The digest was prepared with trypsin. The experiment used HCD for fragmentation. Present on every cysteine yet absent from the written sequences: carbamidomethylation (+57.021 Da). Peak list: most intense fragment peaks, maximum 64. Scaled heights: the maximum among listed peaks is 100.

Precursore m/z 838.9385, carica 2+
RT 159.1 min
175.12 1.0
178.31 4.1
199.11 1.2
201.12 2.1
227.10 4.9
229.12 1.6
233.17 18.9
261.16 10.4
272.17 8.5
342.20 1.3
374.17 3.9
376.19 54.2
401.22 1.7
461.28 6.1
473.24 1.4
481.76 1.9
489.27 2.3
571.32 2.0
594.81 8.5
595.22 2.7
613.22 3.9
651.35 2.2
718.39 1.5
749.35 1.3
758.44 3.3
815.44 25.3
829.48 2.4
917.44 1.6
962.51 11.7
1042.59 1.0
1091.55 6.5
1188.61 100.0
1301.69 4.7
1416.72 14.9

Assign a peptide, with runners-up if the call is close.
FIDLPEFPFGLEPR
Confidence: 99%

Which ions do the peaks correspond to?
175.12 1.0 y1
178.31 4.1 unassigned
199.11 1.2 internal-PE-CO
201.12 2.1 internal-ID-CO
227.10 4.9 internal-PE
229.12 1.6 internal-ID
233.17 18.9 a2
261.16 10.4 b2
272.17 8.5 y2
342.20 1.3 internal-IDL
374.17 3.9 internal-PEF
376.19 54.2 b3
401.22 1.7 y3
461.28 6.1 a4
473.24 1.4 y8-NH3 2+
481.76 1.9 y8 2+
489.27 2.3 b4
571.32 2.0 y5
594.81 8.5 y10 2+
595.22 2.7 unassigned
613.22 3.9 unassigned
651.35 2.2 y11 2+
718.39 1.5 y6
749.35 1.3 unassigned
758.44 3.3 unassigned
815.44 25.3 y7
829.48 2.4 unassigned
917.44 1.6 unassigned
962.51 11.7 y8
1042.59 1.0 unassigned
1091.55 6.5 y9
1188.61 100.0 y10
1301.69 4.7 y11
1416.72 14.9 y12

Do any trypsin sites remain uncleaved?
No missed sites.

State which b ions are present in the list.
b2, b3 and b4.

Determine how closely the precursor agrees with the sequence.
The calculated m/z is 838.9378, so the error is +0.9 ppm.